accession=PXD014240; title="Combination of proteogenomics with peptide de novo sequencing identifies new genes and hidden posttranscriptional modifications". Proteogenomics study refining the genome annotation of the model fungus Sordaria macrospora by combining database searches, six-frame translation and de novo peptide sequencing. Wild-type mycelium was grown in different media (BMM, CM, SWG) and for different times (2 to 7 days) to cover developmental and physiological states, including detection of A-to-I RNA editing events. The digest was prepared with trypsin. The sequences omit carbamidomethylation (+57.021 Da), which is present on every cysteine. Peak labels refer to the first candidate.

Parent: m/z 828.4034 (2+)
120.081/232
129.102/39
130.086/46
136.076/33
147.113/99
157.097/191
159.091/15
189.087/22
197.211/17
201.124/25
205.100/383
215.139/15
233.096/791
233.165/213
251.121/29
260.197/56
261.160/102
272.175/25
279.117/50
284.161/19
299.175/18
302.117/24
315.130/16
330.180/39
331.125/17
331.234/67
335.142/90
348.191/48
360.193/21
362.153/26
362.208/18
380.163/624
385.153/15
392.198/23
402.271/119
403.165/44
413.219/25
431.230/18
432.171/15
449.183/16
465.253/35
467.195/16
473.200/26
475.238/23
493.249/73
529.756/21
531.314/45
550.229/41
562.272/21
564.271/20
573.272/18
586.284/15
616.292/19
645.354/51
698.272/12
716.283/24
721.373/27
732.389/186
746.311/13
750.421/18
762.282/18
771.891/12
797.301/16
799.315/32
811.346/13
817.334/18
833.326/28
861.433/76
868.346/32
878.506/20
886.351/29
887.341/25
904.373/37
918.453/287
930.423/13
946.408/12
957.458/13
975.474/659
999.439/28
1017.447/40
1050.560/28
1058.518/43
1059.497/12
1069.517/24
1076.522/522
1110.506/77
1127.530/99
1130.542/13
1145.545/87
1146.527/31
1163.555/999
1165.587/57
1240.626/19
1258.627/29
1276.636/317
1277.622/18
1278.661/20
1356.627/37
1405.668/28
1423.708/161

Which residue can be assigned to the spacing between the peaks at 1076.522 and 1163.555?
Taking the difference yields 87.033, in agreement with serine (S), residue mass 87.032.

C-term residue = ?
The residue is lysine (K).

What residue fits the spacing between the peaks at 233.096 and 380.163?
It works out to 147.067, which fits phenylalanine (F) (residue mass 147.068).

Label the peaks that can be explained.
120.081 is immonium F, 129.102 is y1-H2O, 130.086 is y1-NH3, 147.113 is y1, 189.087 is internal ST, 201.124 is internal LS, 205.100 is a2, 233.096 is b2, 233.165 is internal FL-CO, 251.121 is internal MF-CO, 260.197 is y2, 261.160 is internal FL, 279.117 is internal MF, 315.130 is internal NEA, 330.180 is internal FLS-H2O, 331.125 is internal ESN, 331.234 is y3, 348.191 is internal FLS, 362.153 is b3-H2O, 380.163 is b3, 392.198 is internal MFL, 402.271 is y4, 465.253 is a4, 475.238 is b4-H2O, 493.249 is b4, 529.756 is y11-H2O++, 531.314 is y5, 562.272 is b5-H2O, 573.272 is y12-H2O++, 645.354 is y6, 732.389 is y7, 861.433 is y8, 918.453 is y9, 957.458 is y10-H2O, 975.474 is y10, 1058.518 is y11-H2O, 1059.497 is y11-NH3, 1076.522 is y11, 1145.545 is y12-H2O, 1146.527 is y12-NH3, 1163.555 is y12, 1258.627 is y13-H2O, 1276.636 is y13, 1423.708 is y14

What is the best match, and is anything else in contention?
TMFLSTGGESNEAAIK, probability 99%

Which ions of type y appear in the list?
y1, y2, y3, y4, y5, y6, y7, y8, y9, y10, y11, y12, y13 and y14.

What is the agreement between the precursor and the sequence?
Error in ppm: +3.0 (calculated m/z 828.4009).